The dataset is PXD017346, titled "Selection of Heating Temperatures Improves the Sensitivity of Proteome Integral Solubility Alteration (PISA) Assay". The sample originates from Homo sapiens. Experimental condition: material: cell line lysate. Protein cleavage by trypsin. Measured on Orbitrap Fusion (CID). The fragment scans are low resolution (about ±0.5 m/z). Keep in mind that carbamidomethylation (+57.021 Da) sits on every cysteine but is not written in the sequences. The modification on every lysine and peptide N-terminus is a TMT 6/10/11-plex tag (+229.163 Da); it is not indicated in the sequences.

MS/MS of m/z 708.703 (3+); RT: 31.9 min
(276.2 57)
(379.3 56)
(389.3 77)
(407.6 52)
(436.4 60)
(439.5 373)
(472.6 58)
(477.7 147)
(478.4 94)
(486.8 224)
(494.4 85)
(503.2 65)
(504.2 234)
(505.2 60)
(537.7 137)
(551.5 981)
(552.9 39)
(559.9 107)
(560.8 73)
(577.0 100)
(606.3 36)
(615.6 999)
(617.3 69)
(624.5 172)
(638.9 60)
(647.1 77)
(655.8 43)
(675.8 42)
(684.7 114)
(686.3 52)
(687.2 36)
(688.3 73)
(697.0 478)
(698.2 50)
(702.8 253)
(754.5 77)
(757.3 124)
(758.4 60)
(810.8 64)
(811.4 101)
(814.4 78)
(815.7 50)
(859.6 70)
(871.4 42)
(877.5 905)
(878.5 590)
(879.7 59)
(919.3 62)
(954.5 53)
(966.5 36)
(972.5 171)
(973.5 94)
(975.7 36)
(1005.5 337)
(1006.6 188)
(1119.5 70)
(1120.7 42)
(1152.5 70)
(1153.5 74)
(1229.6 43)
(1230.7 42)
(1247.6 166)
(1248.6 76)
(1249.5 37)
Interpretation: VADGGGAGGTFQPYLDTLR
P(correct): 99%
Mods: only the fixed ones
Elemental formula: C91[13C]4H147N24[15N]O30
Calculated mass: 2123.0850 Da
Matched intensity: 65%
Cleavages seen: 10 of 18
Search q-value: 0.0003
From protein: Signal recognition particle receptor subunit beta (SRPRB, Q9Y5M8)
Protein positions: 9-27
Taxon: Homo sapiens
Neutral mass: 2123.087 Da
Order not shown by the fragments: V1-G6, P13-Y14, T17-R19
Labelled peaks: {"y3": 389.3, "y4": 504.2, "y5": 617.3, "y7": 877.5, "y7++": 439.5, "y8": 1005.5, "y8++": 503.2, "y9": 1152.5, "y9++": 577.0, "y11++": 655.8, "y12++": 684.7, "b6": 686.3, "b7": 757.3, "b8": 814.4, "b9": 871.4, "b9++": 436.4, "b10": 972.5, "b10++": 486.8, "b11": 1119.5, "b12": 1247.6, "b12++": 624.5, "b14++": 754.5, "b10-H2O++": 477.7, "b11-H2O++": 551.5, "b18-H2O++": 966.5, "prec-H2O+++": 702.8, "y4 isotope": 505.2, "b7 isotope": 758.4, "y7 isotope": 878.5, "b10 isotope": 973.5, "y8 isotope": 1006.6, "b11 isotope": 1120.7, "b12 isotope": 1248.6}